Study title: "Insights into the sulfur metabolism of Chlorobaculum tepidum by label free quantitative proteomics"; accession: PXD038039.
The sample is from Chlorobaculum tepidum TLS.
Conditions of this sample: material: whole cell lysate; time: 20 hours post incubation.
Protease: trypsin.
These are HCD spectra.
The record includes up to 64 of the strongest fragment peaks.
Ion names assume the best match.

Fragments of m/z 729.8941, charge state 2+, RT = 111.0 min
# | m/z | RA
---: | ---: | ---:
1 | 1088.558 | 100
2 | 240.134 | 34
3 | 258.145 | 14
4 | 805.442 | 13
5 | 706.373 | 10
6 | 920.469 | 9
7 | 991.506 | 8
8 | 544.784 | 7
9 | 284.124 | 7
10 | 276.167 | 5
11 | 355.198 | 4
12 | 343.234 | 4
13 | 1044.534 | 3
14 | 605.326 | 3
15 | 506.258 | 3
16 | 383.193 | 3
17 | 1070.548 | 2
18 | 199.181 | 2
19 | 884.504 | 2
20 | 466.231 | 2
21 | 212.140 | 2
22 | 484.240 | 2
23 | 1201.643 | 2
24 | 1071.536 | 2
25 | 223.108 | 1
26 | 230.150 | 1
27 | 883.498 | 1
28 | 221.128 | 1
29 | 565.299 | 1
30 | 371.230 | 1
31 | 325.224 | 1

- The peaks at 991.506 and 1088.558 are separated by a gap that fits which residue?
  They sit 97.052 apart, and that matches proline (P) (residue mass 97.053).

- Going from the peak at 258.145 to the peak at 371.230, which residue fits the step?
  The gap comes to 113.085. The residue that fits is leucine or isoleucine (L/I), residue mass 113.084.

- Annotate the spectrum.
  276.167 is y2, 506.258 is y4, 605.326 is y5, 706.373 is y6, 805.442 is y7, 920.469 is y8, 991.506 is y9, 1088.558 is y10, 544.784 is y10++, 1201.643 is y11, 258.145 is b3, 371.230 is b4, 1070.548 is y10-H2O, 1071.536 is y10-NH3, 240.134 is b3-H2O, 230.150 is a3, 343.234 is a4, 284.124 is internal PAD, 383.193 is internal PADV, 484.240 is internal PADVT

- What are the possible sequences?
  GSLIPADVTVTETR, 99%

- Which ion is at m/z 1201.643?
  The ion observed at m/z 1201.643 is y11. It represents the last 11 residues (IPADVTVTETR), charge 1+.

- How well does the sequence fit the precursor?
  Using the theoretical m/z of 729.8936, one obtains an error of +0.7 ppm.

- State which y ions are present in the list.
  y2, y4, y5, y6, y7, y8, y9, y10 and y11.